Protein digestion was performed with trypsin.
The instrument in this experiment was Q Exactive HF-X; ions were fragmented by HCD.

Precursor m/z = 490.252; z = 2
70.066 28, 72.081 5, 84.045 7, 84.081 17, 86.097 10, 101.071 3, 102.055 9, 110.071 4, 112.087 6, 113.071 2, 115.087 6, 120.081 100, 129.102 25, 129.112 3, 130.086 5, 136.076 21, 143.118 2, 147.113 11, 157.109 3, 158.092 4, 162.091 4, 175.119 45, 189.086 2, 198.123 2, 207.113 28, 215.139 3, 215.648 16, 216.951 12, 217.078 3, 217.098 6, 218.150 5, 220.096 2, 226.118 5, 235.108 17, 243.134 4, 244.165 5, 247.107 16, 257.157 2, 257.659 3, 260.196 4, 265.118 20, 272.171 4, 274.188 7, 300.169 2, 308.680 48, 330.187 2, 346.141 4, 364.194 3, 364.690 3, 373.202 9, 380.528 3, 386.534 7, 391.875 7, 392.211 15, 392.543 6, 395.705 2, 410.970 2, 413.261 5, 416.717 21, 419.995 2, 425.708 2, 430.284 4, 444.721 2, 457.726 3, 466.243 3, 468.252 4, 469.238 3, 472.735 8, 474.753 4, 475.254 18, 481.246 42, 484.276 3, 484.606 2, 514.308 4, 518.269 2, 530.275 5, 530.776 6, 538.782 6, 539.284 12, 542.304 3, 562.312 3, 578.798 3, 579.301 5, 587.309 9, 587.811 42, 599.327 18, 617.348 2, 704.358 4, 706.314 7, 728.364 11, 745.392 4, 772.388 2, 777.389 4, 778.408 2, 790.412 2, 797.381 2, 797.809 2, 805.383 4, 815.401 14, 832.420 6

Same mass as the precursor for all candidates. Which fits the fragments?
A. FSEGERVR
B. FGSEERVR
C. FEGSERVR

(A)

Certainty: 99%
What each peak is: 72.081 [V immonium], 84.045 [E-H2O immonium], 102.055 [E immonium], 112.087 [R-NH3 immonium], 120.081 [F immonium], 129.112 [R immonium], 157.109 [y1-H2O+], 158.092 [y1-NH3+], 175.119 [y1+], 207.113 [a2+], 217.098 [b2-H2O+], 235.108 [b2+], 257.157 [y2-NH3+], 274.188 [y2+], 300.169 [y5-NH3++], 308.680 [y5++], 346.141 [b3-H2O+], 364.194 [y6-H2O++], 364.690 [y6-NH3++], 373.202 [y6++], 413.261 [y3-NH3+], 416.717 [y7++], 430.284 [y3+], 481.246 [prec-H2O++], 542.304 [y4-NH3+], 599.327 [y5-NH3+], 706.314 [b6+], 728.364 [y6-NH3+], 745.392 [y6+], 777.389 [a7+], 805.383 [b7+], 815.401 [y7-NH3+], 832.420 [y7+]